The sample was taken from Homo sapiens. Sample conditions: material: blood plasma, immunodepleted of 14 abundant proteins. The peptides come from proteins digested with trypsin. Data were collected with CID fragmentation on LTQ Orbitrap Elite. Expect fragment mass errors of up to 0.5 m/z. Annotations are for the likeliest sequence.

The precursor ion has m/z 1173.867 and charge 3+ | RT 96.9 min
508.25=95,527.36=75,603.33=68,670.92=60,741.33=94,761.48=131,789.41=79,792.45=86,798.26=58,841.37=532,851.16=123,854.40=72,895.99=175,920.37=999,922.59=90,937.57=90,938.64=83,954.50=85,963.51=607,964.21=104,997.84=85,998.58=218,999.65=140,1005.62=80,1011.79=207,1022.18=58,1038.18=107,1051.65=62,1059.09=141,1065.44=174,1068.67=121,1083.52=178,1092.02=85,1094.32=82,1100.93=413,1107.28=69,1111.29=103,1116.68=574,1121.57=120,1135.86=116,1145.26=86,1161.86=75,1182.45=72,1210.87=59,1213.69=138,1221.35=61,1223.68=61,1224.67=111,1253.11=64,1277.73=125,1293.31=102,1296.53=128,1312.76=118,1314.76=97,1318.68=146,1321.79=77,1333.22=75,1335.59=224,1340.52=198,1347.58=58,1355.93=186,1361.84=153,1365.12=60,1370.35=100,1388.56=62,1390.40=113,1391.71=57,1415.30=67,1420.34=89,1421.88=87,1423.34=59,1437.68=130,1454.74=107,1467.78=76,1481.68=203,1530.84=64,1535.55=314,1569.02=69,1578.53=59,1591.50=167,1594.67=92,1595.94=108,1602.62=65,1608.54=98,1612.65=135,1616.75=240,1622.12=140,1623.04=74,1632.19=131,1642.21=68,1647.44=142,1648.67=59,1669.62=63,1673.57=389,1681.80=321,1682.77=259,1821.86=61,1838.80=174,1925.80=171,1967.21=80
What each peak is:
792.45 y6
1213.69 y9 +NC[Carbamidomethyl]F
1312.76 y10 +V
1838.80 y15
920.37 y15++
1925.80 y16 +S
963.51 y16++
998.58 b8
1481.68 b11 +C[Carbamidomethyl]C[Carbamidomethyl]Y
741.33 b11++
1594.67 b12 +L
1681.80 b13 +S
841.37 b13++
1421.88 b23++
1535.55 b25++ +IN
1616.75 b26++ +Y
1673.57 b27++ +L
922.59 y7-NH3
1821.86 y15-NH3
954.50 y16-H2O++
1145.26 b19-H2O++
999.65 b8 M+1
1682.77 b13 M+1
Matches: {"NIW[Dioxidation]RDPALC[Carbamidomethyl]C[Carbamidomethyl]YLSPGDEQVNC[Carbamidomethyl]FNINYLR": "35%"}